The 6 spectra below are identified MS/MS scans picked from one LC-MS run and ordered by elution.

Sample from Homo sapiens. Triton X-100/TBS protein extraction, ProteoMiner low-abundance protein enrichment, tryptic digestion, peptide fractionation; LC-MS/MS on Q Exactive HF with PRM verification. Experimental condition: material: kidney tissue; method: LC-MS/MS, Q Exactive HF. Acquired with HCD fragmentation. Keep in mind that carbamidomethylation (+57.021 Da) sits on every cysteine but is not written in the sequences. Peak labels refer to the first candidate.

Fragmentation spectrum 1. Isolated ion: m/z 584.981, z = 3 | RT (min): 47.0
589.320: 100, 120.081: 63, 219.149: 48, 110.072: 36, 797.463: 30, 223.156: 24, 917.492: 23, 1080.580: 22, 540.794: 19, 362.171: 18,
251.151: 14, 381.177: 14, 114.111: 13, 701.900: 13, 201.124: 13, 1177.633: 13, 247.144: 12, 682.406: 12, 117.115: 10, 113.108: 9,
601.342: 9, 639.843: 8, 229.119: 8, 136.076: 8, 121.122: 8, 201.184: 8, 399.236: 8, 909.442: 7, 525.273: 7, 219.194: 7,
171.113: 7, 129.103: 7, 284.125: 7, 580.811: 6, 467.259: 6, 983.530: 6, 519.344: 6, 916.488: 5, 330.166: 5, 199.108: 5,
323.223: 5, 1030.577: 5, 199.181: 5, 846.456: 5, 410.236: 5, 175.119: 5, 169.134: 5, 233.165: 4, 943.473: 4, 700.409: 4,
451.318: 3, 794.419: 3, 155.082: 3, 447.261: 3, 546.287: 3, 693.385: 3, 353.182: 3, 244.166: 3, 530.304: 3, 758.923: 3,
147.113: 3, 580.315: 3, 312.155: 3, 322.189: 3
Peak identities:
589.320: y(11)++
120.081: immonium F
219.149: a(2)
797.463: y(7)
1080.580: y(10)
540.794: y(10)++
362.171: b(3)
381.177: int(PPGE)
201.124: int(DI-CO)
1177.633: y(11)
247.144: b(2)
682.406: y(6)-H2O
601.342: y(5)
639.843: y(12)++
229.119: int(DI)
399.236: y(7)++
171.113: int(TP-CO)
129.103: y(1)-H2O
284.125: int(PGE)
580.811: y(11)-NH3++
983.530: y(9)
330.166: int(DIT)
199.108: int(TP)
700.409: y(6)
155.082: int(PG)
353.182: int(TPPG)
244.166: y(2)
147.113: y(1)
580.315: y(11)-H2O++
312.155: int(DIT-H2O)
Interpretation: FVDITPPGEPVNSRPK (prob. 99%)

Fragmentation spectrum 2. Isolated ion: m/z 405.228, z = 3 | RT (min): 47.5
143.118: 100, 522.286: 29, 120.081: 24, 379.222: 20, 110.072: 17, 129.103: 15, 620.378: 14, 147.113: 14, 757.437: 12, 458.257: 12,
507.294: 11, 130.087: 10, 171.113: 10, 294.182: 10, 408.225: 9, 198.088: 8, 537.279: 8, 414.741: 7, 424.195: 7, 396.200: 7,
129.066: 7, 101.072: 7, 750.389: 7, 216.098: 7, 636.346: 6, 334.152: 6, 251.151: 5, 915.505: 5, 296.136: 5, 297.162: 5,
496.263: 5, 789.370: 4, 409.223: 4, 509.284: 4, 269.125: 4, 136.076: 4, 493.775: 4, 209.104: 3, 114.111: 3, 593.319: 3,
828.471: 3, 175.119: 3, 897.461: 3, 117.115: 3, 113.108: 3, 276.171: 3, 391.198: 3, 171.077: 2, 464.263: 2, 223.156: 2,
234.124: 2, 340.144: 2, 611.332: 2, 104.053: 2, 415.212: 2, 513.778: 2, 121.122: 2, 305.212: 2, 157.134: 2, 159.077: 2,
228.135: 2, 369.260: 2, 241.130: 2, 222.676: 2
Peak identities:
143.118: a(2)
522.286: y(10)++
120.081: immonium F
379.222: y(6)++
110.072: immonium H
129.103: y(1)-H2O
620.378: y(5)
147.113: y(1)
757.437: y(6)
458.257: y(8)++
507.294: y(4)
130.087: y(1)-NH3
171.113: b(2)
294.182: y(2)
408.225: y(3)
198.088: int(GAS-H2O)
414.741: y(7)++
129.066: int(GA)
101.072: int(GA-CO)
216.098: int(GAS)
251.151: int(HL)
915.505: y(8)
296.136: int(SAH)
409.223: int(SAHL)
493.775: y(9)++
209.104: int(AH)
828.471: y(7)
276.171: y(2)-H2O
391.198: y(3)-NH3
464.263: int(HLVN)
223.156: int(HL-CO)
513.778: y(10)-NH3++
159.077: int(AS)
228.135: b(3)
Interpretation: GIGASAHLVNFK (prob. 99%)

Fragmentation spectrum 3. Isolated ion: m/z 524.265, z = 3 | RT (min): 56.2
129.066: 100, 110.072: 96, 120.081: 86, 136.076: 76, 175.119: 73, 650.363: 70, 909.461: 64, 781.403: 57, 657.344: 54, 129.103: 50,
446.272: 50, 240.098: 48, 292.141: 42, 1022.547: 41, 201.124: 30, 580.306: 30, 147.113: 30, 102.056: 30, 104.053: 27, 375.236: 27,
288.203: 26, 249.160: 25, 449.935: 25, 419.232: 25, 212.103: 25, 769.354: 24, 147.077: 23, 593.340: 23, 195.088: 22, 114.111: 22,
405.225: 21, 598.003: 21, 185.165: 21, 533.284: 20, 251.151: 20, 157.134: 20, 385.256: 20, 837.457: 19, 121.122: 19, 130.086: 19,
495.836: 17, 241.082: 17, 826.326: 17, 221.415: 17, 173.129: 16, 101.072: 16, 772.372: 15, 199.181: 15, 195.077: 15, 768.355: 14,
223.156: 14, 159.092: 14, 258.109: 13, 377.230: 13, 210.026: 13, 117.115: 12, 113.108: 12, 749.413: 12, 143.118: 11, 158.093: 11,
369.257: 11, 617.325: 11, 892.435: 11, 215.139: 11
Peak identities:
110.072: immonium H
120.081: immonium F
175.119: y(1)
650.363: y(6)
909.461: y(8)
781.403: y(7)
657.344: y(12)++
446.272: y(4)
240.098: b(2)-H2O
292.141: int(PGH)
1022.547: y(9)
201.124: int(SI)
580.306: y(10)++
102.056: a(1)
104.053: immonium M
375.236: y(3)
288.203: y(2)
419.232: int(FASI)
593.340: y(5)
195.088: int(GH)
405.225: int(PGHL)
533.284: int(PGHLQ)
251.151: int(HL)
241.082: b(2)-NH3
173.129: int(SI-CO)
101.072: immonium Q
772.372: b(7)-H2O
223.156: int(HL-CO)
258.109: b(2)
158.093: y(1)-NH3
892.435: y(8)-NH3
Interpretation: EQPGHLQMGFASIR (prob. 99%)

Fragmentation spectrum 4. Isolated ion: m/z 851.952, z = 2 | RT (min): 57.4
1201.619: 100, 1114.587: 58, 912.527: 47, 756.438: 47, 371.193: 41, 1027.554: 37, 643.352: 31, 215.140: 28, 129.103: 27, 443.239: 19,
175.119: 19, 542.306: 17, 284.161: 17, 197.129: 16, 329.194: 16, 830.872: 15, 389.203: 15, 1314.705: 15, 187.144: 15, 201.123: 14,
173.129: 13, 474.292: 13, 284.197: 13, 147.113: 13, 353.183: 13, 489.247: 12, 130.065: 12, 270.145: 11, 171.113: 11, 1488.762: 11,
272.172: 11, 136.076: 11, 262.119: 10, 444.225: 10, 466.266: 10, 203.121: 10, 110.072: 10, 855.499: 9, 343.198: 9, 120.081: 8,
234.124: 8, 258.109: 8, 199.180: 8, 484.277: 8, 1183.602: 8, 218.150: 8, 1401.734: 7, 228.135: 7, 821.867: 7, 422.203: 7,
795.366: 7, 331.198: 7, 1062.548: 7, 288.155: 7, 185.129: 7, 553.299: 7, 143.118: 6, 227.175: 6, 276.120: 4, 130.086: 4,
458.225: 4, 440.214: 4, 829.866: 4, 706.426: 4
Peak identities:
1201.619: y(12)
1114.587: y(11)
912.527: y(9)
756.438: y(7)
371.193: b(4)-H2O
1027.554: y(10)
643.352: y(6)
215.140: b(2)
443.239: y(4)
175.119: y(1)
542.306: y(5)
284.161: b(3)-H2O
197.129: b(2)-H2O
329.194: y(3)
389.203: b(4)
1314.705: y(13)
187.144: a(2)
201.123: int(SL)
173.129: int(SL-CO)
270.145: int(SSL-H2O)
1488.762: y(15)
272.172: y(2)
855.499: y(8)
258.109: int(TSS-H2O)
484.277: b(5)-H2O
1183.602: y(12)-H2O
1401.734: y(14)
288.155: int(SSL)
276.120: int(TSS)
Interpretation: ITSSLSSDGVLTVNGPR (prob. 99%)

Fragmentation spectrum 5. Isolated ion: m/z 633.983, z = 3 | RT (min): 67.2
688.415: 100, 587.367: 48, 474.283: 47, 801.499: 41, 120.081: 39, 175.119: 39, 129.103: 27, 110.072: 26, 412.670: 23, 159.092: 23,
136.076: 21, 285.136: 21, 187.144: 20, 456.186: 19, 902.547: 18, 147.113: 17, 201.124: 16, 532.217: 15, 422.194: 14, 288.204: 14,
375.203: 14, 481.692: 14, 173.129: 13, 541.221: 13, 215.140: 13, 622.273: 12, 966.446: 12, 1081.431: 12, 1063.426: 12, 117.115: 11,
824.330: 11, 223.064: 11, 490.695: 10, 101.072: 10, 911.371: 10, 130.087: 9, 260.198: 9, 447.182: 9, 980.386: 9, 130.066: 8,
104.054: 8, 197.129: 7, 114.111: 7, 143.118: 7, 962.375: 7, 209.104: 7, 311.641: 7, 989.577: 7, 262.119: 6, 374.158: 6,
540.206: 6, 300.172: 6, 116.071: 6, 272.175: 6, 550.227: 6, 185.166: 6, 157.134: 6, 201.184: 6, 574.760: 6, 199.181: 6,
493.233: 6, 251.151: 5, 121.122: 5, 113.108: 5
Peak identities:
688.415: y(5)
587.367: y(4)
474.283: y(3)
801.499: y(6)
120.081: immonium F
175.119: y(1)
110.072: immonium H
412.670: b(7)++
159.092: immonium W
285.136: b(2)
187.144: int(TL-CO)
456.186: b(8)++
902.547: y(7)
422.194: b(3)
288.204: y(2)
541.221: b(10)-H2O++
215.140: int(TL)
622.273: b(5)
1081.431: b(10)-H2O
824.330: b(7)
490.695: b(9)-H2O++
911.371: b(8)
447.182: b(8)-H2O++
980.386: b(9)-H2O
197.129: int(TL-H2O)
209.104: int(HA)
311.641: b(5)++
989.577: y(8)
300.172: int(LW)
272.175: int(LW-CO)
550.227: b(10)++
493.233: b(4)
Interpretation: FHHAESDSSTLTLWLR (prob. 99%)

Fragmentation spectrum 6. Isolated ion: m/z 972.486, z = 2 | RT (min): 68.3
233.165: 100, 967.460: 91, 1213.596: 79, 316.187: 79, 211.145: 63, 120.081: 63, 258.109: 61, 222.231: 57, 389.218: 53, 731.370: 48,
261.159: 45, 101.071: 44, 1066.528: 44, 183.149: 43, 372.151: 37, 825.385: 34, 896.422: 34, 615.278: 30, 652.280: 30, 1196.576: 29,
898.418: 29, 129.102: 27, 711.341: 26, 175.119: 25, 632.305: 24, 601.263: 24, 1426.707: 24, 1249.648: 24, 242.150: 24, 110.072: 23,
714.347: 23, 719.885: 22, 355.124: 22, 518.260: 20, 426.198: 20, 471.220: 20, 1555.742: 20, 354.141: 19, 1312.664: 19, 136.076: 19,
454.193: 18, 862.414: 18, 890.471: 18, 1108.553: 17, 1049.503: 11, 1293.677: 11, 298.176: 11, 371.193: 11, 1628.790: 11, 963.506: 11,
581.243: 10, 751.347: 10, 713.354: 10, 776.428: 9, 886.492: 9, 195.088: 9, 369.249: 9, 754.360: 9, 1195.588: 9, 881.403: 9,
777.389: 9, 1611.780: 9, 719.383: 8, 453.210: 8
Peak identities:
233.165: a(2)
967.460: y(10)
1213.596: y(12)
316.187: y(3)
211.145: int(PL)
120.081: immonium F
258.109: int(QE)
389.218: b(3)
731.370: b(6)
261.159: b(2)
101.071: immonium Q
1066.528: y(11)
183.149: int(PL-CO)
372.151: int(QEN)
825.385: y(8)
896.422: y(9)
615.278: b(5)-NH3
1196.576: y(12)-NH3
711.341: y(7)
632.305: b(5)
1426.707: y(14)
242.150: int(IQ)
110.072: immonium H
714.347: b(6)-NH3
518.260: b(4)
471.220: int(QENV)
1555.742: y(15)
354.141: int(QEN-H2O)
1312.664: y(13)
1049.503: y(11)-NH3
298.176: y(3)-H2O
371.193: int(IQE)
1628.790: b(15)
1195.588: y(12)-H2O
Interpretation: FIQENVFVAANHNGSPLS (prob. 99%)